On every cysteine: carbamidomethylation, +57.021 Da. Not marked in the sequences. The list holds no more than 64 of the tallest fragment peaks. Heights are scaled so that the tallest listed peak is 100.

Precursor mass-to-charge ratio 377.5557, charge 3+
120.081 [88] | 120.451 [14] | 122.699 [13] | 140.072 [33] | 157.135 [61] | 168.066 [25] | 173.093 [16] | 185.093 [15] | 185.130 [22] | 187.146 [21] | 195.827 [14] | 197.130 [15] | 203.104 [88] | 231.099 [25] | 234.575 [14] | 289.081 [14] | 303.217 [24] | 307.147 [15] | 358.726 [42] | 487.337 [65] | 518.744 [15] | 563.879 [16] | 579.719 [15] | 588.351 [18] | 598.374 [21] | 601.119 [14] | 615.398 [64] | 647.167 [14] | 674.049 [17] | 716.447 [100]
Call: TEALTQAIRK
Estimated confidence: secure, 99%
Also possible: none
Monoisotopic mass: 1129.6455 Da
Precursor mass error: -0.2 ppm
Species: Trichoplusia ni
Observed mass: 1129.645 Da
Explained peaks: 157.135 [internal-AL-28]; 185.130 [internal-AL]; 203.104 [a2]; 231.099 [b2]; 303.217 [y2]; 358.726 [y6^2]; 487.337 [y4]; 598.374 [y5-17]; 615.398 [y5]; 716.447 [y6]

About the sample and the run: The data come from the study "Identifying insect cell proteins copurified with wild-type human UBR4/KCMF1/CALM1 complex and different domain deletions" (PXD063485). Species: Trichoplusia ni. The protease here was trypsin. Acquired on Orbitrap Exploris 480 with HCD.